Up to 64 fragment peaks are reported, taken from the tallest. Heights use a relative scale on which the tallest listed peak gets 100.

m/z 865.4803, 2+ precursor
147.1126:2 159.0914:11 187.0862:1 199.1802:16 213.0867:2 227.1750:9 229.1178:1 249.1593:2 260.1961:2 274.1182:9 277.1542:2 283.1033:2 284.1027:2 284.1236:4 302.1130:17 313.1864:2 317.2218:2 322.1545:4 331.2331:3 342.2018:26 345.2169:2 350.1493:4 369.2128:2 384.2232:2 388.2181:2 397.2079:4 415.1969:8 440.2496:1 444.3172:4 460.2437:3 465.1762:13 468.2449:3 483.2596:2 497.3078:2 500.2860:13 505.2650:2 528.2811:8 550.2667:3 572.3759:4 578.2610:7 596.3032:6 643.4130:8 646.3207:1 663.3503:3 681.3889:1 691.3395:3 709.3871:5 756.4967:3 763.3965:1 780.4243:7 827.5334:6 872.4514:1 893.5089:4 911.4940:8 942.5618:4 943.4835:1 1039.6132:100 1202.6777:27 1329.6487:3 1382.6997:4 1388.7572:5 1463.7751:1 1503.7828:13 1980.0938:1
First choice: IIDWYPDAIAQLALK (confidence 99%)
PTMs: none; Calculated monoisotopic mass: 1728.9451 Da; Matched intensity: 84%; Backbone bonds with an ion: 13 of 14; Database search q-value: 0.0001
Peak labels: [(147.1126, "y1"), (159.0914, "imm W"), (199.1802, "a2"), (213.0867, "internal PD"), (227.1750, "b2"), (229.1178, "internal ID"), (260.1961, "y2"), (274.1182, "internal DW-CO"), (284.1236, "internal PDA"), (302.1130, "internal DW"), (313.1864, "internal IAQ"), (322.1545, "internal WY-CO"), (331.2331, "y3"), (342.2018, "b3"), (350.1493, "internal WY"), (384.2232, "internal AIAQ"), (397.2079, "internal PDAI"), (415.1969, "internal IDW"), (444.3172, "y4"), (465.1762, "internal DWY"), (468.2449, "internal PDAIA"), (500.2860, "a4"), (528.2811, "b4"), (572.3759, "y5"), (578.2610, "internal IDWY"), (596.3032, "internal PDAIAQ"), (643.4130, "y6"), (663.3503, "a5"), (691.3395, "b5"), (756.4967, "y7"), (827.5334, "y8"), (942.5618, "y9"), (1039.6132, "y10"), (1202.6777, "y11"), (1382.6997, "b12-NH3"), (1388.7572, "y12"), (1503.7828, "y13")]

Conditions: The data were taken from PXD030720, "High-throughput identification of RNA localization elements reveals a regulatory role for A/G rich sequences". Organism: Mus musculus. Conditions of this sample: material: RNA pull-down eluate from differentiated neuronal cell lysate; extract: desthiobiotinylated RNA affinity purification. Digest: trypsin. The peptides were measured on Q Exactive HF. These are deconvoluted peaks, so an ion of higher charge, the precursor included, can appear at its 1+ m/z.